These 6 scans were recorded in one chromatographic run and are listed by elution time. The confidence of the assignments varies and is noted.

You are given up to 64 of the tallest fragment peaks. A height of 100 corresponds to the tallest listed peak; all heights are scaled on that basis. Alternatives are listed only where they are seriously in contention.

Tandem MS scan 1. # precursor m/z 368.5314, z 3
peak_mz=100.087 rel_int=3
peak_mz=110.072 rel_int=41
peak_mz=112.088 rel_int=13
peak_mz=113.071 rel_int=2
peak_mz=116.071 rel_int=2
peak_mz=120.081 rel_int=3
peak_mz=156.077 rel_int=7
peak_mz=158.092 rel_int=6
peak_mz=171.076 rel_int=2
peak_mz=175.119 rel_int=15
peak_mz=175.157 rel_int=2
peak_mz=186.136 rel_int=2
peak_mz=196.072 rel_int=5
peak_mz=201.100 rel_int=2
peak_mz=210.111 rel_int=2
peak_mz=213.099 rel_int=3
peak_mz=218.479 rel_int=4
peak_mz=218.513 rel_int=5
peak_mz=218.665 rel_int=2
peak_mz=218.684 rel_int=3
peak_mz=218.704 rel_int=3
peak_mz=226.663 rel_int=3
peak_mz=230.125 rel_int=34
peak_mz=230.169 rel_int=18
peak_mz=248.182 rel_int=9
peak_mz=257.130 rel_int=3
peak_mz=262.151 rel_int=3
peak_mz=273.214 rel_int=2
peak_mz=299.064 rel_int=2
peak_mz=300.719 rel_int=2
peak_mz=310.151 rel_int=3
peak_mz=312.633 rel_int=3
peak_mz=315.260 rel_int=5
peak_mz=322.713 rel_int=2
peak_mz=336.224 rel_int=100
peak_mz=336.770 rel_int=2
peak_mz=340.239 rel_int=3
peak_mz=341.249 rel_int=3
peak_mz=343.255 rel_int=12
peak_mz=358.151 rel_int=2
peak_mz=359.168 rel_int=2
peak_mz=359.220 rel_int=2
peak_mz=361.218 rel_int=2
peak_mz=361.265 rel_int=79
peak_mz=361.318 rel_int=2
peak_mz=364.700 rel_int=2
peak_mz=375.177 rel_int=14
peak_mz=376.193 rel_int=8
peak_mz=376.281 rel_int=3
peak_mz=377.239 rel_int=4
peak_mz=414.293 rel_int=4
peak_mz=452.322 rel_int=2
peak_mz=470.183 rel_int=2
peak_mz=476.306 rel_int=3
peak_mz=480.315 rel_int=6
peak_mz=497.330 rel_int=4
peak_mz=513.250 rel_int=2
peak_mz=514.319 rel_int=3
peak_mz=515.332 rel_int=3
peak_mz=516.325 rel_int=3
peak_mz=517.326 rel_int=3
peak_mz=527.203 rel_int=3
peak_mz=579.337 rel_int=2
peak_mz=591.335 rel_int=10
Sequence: [TMT6plex]-FVDHNSR - 0.90
Modified residues: a TMT 6/10/11-plex tag on the N-terminus
Precursor error: +0.1 ppm
Matched intensity: 27%
Order taken from the database: none
Fragment annotation:
ion	m/z
y(1)	175.119
y(2)	262.151
y(3)	376.193
y(4)	513.250
y(4)(2+)	257.130
b(1)	377.239
b(2)	476.306
b(3)	591.335
b(4)(2+)	364.700
y(1)-NH3	158.092
y(3)-NH3	359.168
imm. H	110.072
imm. R-NH3	112.088
imm. F	120.081
tag ion	230.169

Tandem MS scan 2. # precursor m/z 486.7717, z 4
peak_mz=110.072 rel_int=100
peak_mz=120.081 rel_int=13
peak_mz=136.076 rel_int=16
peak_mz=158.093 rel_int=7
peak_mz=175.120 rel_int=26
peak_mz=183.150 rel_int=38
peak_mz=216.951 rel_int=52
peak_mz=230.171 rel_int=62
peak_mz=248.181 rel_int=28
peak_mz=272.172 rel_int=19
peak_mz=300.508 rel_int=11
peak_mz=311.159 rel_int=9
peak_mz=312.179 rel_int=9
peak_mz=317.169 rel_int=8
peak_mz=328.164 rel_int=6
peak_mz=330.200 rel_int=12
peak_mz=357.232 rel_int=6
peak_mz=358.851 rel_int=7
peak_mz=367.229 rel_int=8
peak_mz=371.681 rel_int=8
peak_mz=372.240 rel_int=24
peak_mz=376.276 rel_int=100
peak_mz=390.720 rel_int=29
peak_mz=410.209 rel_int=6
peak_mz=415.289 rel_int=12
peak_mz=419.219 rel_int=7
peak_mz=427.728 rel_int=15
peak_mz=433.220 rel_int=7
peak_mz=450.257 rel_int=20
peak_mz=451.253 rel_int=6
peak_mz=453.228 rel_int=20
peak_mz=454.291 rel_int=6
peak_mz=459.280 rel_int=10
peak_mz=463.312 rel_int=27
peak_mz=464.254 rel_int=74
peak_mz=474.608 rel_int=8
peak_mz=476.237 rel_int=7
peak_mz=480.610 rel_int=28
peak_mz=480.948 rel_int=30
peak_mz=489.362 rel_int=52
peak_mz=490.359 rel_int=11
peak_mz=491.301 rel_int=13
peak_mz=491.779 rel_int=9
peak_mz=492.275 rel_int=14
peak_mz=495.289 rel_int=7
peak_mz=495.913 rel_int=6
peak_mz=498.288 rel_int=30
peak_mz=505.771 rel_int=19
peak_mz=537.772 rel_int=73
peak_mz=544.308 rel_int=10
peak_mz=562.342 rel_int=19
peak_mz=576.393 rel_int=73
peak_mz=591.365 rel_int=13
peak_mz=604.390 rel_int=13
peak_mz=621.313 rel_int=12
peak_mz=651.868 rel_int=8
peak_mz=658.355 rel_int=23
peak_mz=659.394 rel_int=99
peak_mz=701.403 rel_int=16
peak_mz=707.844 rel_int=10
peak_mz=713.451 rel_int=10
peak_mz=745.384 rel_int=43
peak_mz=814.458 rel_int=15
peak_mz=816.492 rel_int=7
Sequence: [TMT6plex]-RHEQFM[Oxidation]PIPADK[TMT6plex] at M+1 - 0.98
Modified residues: a TMT 6/10/11-plex tag on the N-terminus, oxidation on M6 and a TMT 6/10/11-plex tag on K12
Matched intensity: 40%
Order taken from the database: R1-Q4, P7-I8
Fragment annotation:
ion	m/z
y(1)	376.276
y(2)	491.301
y(3)	562.342
y(4)	659.394
y(4)(2+)	330.200
b(4)(2+)	390.720
b(5)(2+)	464.254
b(6)(2+)	537.772
b(6)(3+)	358.851
imm. H	110.072
imm. F	120.081
tag ion	230.171

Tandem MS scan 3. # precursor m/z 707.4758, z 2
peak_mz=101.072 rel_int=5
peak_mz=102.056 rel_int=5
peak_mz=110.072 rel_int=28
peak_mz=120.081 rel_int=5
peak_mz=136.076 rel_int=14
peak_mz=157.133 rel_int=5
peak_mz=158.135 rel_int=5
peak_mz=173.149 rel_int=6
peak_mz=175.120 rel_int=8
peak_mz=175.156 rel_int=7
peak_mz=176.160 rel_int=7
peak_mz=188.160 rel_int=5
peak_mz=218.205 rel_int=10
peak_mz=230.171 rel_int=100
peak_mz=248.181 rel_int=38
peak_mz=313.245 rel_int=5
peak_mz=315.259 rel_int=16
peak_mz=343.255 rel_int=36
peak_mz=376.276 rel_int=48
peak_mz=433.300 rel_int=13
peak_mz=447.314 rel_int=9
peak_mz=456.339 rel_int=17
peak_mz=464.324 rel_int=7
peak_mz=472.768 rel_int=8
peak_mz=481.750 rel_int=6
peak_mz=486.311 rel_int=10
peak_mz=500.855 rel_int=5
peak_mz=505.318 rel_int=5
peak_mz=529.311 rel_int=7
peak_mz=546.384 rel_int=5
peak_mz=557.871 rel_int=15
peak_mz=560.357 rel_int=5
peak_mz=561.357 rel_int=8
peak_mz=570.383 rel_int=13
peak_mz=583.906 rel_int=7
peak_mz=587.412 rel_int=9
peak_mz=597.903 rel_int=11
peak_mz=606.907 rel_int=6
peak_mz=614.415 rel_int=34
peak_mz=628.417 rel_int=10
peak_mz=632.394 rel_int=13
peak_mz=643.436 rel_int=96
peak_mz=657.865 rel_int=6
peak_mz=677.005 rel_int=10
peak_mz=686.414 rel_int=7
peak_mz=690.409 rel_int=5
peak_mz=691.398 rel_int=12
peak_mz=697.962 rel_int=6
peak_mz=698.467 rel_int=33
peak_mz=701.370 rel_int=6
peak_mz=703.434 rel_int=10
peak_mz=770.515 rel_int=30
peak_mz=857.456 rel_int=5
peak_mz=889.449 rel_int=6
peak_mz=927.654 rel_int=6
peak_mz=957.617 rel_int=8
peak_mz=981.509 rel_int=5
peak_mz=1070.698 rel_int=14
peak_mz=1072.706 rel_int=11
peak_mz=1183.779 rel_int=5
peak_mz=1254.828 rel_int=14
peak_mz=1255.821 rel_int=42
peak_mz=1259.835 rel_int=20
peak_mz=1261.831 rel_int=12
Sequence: [TMT6plex]-LLSARPGLK[TMT6plex] at M+1 - 0.98
Modified residues: a TMT 6/10/11-plex tag on the N-terminus and a TMT 6/10/11-plex tag on K9
Matched intensity: 47%
Order taken from the database: S3-A4, G7-L8
Fragment annotation:
ion	m/z
y(1)	376.276
y(3)	546.384
y(4)	643.436
y(7)	957.617
y(8)	1070.698
b(1)	343.255
b(2)	456.339
b(4)	614.415
b(5)	770.515
a(1)	315.259
prec-H2O(2+)	697.962
prec-NH3(2+)	698.467
tag ion	230.171

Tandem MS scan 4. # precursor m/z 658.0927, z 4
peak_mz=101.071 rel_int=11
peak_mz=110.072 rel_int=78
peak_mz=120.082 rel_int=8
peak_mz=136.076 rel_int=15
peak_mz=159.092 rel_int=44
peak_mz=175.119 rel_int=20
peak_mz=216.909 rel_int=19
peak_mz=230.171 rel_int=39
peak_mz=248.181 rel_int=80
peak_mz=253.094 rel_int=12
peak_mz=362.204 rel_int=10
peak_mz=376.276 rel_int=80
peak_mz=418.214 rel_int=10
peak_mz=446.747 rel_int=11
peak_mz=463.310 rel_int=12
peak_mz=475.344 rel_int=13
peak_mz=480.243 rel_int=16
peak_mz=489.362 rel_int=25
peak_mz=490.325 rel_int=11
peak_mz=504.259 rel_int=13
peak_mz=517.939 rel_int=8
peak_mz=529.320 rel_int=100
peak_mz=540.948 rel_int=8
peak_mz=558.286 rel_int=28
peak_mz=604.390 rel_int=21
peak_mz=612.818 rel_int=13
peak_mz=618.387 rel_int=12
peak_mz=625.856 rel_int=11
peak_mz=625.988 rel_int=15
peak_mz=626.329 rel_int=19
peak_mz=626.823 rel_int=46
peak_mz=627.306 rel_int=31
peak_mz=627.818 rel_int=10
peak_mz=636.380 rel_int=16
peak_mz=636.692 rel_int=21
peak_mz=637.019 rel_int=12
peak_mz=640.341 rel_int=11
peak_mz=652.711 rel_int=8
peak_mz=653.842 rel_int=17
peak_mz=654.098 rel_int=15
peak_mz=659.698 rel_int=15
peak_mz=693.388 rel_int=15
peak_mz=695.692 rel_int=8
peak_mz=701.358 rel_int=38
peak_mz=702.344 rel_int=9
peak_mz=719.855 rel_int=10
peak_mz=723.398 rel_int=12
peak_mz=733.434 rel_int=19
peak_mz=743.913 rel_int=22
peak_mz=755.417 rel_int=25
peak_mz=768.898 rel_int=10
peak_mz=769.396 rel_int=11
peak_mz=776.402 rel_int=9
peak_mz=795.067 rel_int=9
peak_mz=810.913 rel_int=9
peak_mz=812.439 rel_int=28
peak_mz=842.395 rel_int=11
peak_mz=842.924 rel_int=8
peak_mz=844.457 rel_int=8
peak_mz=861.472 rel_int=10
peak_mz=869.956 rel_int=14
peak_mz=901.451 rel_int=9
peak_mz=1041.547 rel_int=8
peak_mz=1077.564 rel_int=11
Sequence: [TMT6plex]-RNFC[Carbamidomethyl]PPNHWLSEQEDIK[TMT6plex] at M+1 - 0.99
Modified residues: a TMT 6/10/11-plex tag on the N-terminus, carbamidomethylation on C4 and a TMT 6/10/11-plex tag on K17
Matched intensity: 38%
Order taken from the database: R1-N7, S11-Q13
Fragment annotation:
ion	m/z
y(1)	376.276
y(2)	489.362
y(3)	604.390
y(4)	733.434
y(7)	1077.564
b(7)(2+)	558.286
b(8)(2+)	626.823
b(8)(3+)	418.214
b(9)(2+)	719.855
b(9)(3+)	480.243
b(10)(2+)	776.402
b(10)(3+)	517.939
y(5)-NH3	844.457
b(11)-H2O(2+)	810.913
imm. Q	101.071
imm. H	110.072
imm. F	120.082
imm. W	159.092
tag ion	230.171

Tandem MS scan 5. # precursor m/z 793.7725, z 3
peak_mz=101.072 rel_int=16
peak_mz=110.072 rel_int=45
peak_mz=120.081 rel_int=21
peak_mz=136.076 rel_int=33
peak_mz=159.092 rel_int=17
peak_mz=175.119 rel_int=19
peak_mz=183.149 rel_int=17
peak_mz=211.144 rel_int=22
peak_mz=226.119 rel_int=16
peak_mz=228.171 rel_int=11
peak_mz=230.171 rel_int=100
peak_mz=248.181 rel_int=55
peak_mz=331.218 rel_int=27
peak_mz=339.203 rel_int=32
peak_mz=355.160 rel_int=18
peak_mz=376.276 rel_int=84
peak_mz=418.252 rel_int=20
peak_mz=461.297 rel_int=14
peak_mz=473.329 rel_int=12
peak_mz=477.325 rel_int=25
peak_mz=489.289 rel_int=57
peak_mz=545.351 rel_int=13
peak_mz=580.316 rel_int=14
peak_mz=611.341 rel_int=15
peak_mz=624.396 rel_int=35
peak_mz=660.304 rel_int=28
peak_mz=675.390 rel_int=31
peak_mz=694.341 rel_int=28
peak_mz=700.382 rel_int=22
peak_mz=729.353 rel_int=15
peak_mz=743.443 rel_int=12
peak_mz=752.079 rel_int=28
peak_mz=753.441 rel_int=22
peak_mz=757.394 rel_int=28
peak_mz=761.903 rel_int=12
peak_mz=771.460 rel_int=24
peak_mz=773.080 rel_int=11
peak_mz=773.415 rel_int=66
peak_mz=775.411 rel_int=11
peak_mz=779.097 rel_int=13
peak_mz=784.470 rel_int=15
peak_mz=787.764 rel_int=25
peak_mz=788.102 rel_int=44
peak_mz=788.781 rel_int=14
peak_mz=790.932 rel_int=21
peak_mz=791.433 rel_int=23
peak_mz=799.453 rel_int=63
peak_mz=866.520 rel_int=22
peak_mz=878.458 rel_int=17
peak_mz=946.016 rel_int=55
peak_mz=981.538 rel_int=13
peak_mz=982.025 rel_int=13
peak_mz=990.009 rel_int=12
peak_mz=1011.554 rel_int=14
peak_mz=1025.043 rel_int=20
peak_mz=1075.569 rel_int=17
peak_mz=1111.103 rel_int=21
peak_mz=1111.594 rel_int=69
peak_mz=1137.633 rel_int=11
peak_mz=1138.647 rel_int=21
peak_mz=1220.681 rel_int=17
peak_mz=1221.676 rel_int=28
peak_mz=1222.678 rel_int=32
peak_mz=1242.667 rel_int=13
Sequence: [TMT6plex]-TSAPGGVPLQPQELEFTK[TMT6plex] with a sodium ion in place of a proton (+21.982 Da) (unlocalised) - 0.90
Fragment annotation:
ion	m/z
y(1)	376.276
y(2)	477.325
y(3)	624.396
y(4)	753.441
y(5)	866.520
y(8)	1242.667
y(11)(2+)	790.932
y(15)(2+)	946.016
y(16)(2+)	981.538
y(17)(2+)	1025.043
b(1)	331.218
b(2)	418.252
b(3)	489.289
b(6)	700.382
b(7)	799.453
b(10)	1137.633
a(3)	461.297
a(7)	771.460
prec-H2O(3+)	787.764
prec-NH3(3+)	788.102
int APG	226.119
int PLQ	339.203
imm. Q	101.072
imm. F	120.081
tag ion	230.171
y(11)(2+) iso1	791.433

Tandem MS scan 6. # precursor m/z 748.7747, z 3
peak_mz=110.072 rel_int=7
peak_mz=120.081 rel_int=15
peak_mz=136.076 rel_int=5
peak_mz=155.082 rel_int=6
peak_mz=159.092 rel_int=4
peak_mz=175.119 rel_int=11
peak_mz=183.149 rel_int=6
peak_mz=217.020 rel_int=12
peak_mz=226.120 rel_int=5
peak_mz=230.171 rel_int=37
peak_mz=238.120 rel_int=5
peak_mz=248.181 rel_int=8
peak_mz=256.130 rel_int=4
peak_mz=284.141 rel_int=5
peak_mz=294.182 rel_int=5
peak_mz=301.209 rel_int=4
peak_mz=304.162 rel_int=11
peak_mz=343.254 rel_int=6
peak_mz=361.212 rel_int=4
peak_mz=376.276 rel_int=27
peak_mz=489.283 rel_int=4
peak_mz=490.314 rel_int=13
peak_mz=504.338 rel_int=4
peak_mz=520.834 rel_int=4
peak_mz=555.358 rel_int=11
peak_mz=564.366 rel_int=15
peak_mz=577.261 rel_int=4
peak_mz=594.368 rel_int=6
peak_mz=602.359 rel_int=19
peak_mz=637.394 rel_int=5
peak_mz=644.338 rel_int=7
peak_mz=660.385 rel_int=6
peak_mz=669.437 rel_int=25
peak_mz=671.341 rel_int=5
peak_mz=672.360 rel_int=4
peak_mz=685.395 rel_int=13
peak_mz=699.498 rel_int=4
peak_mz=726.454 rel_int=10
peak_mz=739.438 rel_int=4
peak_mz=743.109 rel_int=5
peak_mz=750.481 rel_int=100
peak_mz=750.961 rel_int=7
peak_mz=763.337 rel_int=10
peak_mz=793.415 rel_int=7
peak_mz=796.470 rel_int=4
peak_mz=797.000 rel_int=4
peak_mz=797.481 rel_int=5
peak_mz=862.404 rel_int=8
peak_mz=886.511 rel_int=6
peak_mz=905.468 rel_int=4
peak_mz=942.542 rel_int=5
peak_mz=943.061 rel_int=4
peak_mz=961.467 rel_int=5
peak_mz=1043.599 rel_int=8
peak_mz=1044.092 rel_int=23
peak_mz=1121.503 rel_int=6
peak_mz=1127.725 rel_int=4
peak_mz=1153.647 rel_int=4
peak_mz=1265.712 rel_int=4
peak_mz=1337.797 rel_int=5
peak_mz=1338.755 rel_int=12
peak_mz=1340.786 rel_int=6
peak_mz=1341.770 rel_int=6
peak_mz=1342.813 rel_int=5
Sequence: unknown

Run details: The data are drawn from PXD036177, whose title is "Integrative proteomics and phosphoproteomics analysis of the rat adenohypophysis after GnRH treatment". This one is from Rattus norvegicus. Recorded for this sample: material: adenohypophysis; multiplexed conditions: negative control and GnRH (gonadorelin) treated. The protein sample was treated with trypsin for digestion. Mass spectrometer Q Exactive HF, fragmentation HCD.